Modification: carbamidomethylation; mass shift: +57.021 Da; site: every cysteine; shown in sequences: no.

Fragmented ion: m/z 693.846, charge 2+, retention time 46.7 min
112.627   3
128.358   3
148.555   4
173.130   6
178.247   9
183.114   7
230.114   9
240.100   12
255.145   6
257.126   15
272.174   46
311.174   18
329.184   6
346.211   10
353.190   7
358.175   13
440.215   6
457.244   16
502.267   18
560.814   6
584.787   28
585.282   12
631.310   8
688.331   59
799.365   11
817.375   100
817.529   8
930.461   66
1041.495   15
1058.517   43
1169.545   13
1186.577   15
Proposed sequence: VTQQIEGETEPR - high
PTMs: none | Elemental formula: C57H95N17O23 | Share of listed intensity explained: 90% | Source protein: cGMP-dependent protein kinase egl-4 (egl-4, O76360) | Residues: 366-377 | Species: Caenorhabditis elegans | Observed mass: 1385.677 Da | Stretches of unproven order: V1-T2, T9-E10, P11-R12
Marked peaks: 817.375 [y7]; 930.461 [y8]; 688.331 [y6]; 272.174 [y2]; 1058.517 [y9]; 584.787 [y10-H2O++]; 311.174 [b3-H2O]; 502.267 [y4]; 457.244 [b4]; 1041.495 [y9-NH3]; 1186.577 [y10]; 257.126 [internal QQ]; 358.175 [internal TQQ]; 1169.545 [y10-NH3]; 585.282 [y10-NH3++]; 799.365 [y7-H2O]; 230.114 [internal TQ]; 631.310 [y5]; 183.114 [b2-H2O]; 329.184 [b3]; 255.145 [y2-NH3]; 173.130 [a2]; 440.215 [b4-NH3]

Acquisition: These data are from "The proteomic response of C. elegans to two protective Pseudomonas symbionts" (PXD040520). Sample organism: Caenorhabditis elegans. Conditions of this sample: material: whole body; genotype: wild type; treatment: Pseudomonas lurida MYb11; time: 12 h post L4 (young adult); medium: peptone-free medium plates. Digested with trypsin. Instrument = Orbitrap Fusion Lumos; fragmentation = HCD.